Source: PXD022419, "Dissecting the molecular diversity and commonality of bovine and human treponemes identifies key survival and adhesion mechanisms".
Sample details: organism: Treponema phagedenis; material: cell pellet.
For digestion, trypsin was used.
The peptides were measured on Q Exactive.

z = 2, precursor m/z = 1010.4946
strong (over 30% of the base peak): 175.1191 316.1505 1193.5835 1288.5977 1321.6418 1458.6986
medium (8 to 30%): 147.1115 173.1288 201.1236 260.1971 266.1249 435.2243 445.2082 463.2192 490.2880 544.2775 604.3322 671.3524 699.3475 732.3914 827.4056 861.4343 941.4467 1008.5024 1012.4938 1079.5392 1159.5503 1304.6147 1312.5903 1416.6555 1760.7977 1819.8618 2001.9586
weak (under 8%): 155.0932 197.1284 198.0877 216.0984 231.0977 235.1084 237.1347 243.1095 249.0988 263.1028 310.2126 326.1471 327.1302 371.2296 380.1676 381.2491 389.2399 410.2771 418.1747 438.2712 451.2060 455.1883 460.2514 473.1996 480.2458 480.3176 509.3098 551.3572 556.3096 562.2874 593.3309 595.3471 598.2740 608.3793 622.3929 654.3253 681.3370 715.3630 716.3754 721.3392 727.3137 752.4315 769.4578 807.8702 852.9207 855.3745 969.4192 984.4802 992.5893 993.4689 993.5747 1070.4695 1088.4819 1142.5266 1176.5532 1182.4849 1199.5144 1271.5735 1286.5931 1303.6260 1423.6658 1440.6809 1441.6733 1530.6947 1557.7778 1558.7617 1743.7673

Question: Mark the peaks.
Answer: 147.1115 -> y1 | 260.1971 -> y2 | 389.2399 -> y3 | 490.2880 -> y4 | 604.3322 -> y5 | 732.3914 -> y6 | 861.4343 -> y7 | 1008.5024 -> y8 | 1079.5392 -> y9 | 1193.5835 -> y10 | 1321.6418 -> y11 | 1458.6986 -> y12 | 1557.7778 -> y13 | 852.9207 -> y14++ | 1819.8618 -> y15 | 201.1236 -> b2 | 316.1505 -> b3 | 463.2192 -> b4 | 562.2874 -> b5 | 699.3475 -> b6 | 827.4056 -> b7 | 941.4467 -> b8 | 1012.4938 -> b9 | 1159.5503 -> b10 | 1288.5977 -> b11 | 1416.6555 -> b12 | 1530.6947 -> b13 | 1760.7977 -> b15 | 371.2296 -> y3-H2O | 715.3630 -> y6-NH3 | 1176.5532 -> y10-NH3 | 1303.6260 -> y11-H2O | 1304.6147 -> y11-NH3 | 1440.6809 -> y12-H2O | 1441.6733 -> y12-NH3 | 721.3392 -> y12-NH3++ | 445.2082 -> b4-H2O | 544.2775 -> b5-H2O | 681.3370 -> b6-H2O | 1142.5266 -> b10-NH3 | 1271.5735 -> b11-NH3 | 807.8702 -> b14-NH3++ | 1743.7673 -> b15-NH3 | 173.1288 -> a2 | 435.2243 -> a4 | 671.3524 -> a6 | 198.0877 -> internal-NT-H2O | 216.0984 -> internal-NT | 231.0977 -> internal-TE | 235.1084 -> internal-DF-CO | 237.1347 -> internal-VH | 243.1095 -> internal-QN | 263.1028 -> internal-DF | 266.1249 -> internal-HQ | 380.1676 -> internal-HQN | 451.2060 -> internal-HQNA | 473.1996 -> internal-EQNT

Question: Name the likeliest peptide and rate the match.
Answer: TVDFVHQNAFEQNTEIK
Estimated probability: 0.99

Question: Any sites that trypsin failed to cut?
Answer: Zero missed sites.